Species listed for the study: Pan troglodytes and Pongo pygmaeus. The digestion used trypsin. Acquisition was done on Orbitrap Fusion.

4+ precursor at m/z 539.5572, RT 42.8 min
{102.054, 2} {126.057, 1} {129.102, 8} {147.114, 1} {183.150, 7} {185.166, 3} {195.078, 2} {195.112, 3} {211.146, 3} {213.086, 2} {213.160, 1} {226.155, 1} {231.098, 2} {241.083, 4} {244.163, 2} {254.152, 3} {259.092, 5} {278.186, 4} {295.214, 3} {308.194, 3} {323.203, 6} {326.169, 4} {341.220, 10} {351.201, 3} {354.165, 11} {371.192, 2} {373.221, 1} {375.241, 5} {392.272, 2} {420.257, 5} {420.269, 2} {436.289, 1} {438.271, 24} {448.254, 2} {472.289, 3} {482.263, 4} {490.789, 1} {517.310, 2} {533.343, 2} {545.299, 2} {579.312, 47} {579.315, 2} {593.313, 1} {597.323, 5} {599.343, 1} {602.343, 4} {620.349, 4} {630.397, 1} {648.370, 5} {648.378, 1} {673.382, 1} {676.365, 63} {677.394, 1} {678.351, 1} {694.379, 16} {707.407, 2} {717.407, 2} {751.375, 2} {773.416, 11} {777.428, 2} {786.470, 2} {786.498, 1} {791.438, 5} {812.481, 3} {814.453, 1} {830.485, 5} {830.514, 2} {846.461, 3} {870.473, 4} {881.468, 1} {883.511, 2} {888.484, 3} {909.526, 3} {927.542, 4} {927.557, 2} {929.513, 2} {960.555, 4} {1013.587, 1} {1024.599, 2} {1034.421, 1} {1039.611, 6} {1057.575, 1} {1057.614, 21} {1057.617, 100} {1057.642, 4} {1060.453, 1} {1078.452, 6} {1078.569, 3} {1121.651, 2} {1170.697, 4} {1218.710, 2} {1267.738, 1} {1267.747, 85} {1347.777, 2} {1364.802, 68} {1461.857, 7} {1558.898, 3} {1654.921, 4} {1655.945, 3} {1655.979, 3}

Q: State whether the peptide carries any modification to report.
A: No, none.

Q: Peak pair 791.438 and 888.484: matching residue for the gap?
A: The observed gap, 97.046, agrees with the residue mass of proline (P), 97.053.

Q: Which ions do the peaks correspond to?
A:
y1 +K: 147.11
y2 +P: 244.16
y3 +P: 341.22
y4 +P: 438.27
y7 +PAT: 707.41
y9 +PR: 960.56
y10 +P: 1057.61
y11 +L: 1170.70
y12 +P: 1267.75
y13 +P: 1364.80
y14 +P: 1461.86
y15 +P: 1558.90
y16 +P: 1655.98
y19^2+ +EIK: 1013.59
b2 +EE: 259.09
b5 +IKP: 597.32
b6 +P: 694.38
b7 +P: 791.44
b8 +P: 888.48
y1-H2O: 129.10
y2-H2O: 226.16
y4-H2O: 420.26
y10-H2O: 1039.61
y13-NH3: 1347.78
y17-H2O^2+: 883.51
b2-H2O: 241.08
b3-H2O: 354.17
b4-H2O: 482.26
b5-H2O: 579.31
b6-H2O: 676.37
b7-H2O: 773.42
b8-H2O: 870.47
a1: 102.05
a2: 231.10
PL-CO internal: 183.15
PP internal: 195.11
PL internal: 211.15
PPL internal: 308.19
IKPP internal: 436.29
PPRPAT internal: 620.35

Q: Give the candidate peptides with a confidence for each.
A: EEIKPPPPPLPPRPATPPPK
Confidence in the match: 99%

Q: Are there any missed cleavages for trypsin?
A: No site was missed.

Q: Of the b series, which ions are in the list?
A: b2, b5, b6, b7 and b8.

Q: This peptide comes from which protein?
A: Glyceraldehyde-3-phosphate dehydrogenase (GAPDHS, H2QG30, Pan troglodytes), residues 49 to 68.

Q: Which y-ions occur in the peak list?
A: y1, y2, y3, y4, y7, y9, y10, y11, y12, y13, y14, y15, y16 and y19.